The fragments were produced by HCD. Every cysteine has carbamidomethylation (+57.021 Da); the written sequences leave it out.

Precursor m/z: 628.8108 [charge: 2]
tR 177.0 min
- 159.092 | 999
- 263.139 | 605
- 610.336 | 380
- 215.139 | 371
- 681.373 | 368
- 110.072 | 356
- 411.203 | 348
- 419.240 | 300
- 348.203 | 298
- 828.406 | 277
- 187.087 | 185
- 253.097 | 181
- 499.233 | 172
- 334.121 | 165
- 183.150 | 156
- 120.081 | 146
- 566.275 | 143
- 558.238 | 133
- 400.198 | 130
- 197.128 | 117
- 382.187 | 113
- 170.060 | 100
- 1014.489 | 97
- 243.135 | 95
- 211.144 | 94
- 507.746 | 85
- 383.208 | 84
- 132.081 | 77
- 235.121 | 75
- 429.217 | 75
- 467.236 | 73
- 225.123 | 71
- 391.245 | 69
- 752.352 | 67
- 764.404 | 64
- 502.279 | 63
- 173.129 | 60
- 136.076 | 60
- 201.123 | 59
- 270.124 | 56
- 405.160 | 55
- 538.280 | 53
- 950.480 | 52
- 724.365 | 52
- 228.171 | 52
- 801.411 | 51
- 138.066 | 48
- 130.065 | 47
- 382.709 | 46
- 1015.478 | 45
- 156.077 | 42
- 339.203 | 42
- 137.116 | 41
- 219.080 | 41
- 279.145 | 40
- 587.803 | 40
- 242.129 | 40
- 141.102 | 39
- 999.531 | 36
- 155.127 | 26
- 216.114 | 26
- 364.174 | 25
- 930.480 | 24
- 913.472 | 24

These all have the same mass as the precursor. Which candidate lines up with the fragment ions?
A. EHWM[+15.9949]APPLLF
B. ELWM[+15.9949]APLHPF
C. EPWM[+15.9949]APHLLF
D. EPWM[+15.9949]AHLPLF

B. b and y ions matched to peaks: 0 for A, 9 for B, 0 for C and 0 for D.

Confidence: very strong
Fragment ions:
- y2 +PF, 263.139
- y3 +H, 400.198
- y5 +PL, 610.336
- y6 +A, 681.373
- y7 +M[+15.9949], 828.406
- y8 +W, 1014.489
- y8²⁺, 507.746
- b2 +EL, 243.135
- b3 +W, 429.217
- y3-H2O, 382.187
- b2-H2O, 225.123
- b3-H2O, 411.203
- b4-H2O, 558.238
- b8-CH4SO, 930.480
- a2, 215.139
- internal-PL-CO, 183.150
- internal-PL, 211.144
- internal-M[+15.9949]A, 219.080
- internal-HP, 235.121
- internal-WM[+15.9949], 334.121
- internal-PLH, 348.203
- internal-WM[+15.9949]A, 405.160
- internal-APLH, 419.240
- immonium H, 110.072
- immonium F, 120.081
- immonium W, 159.092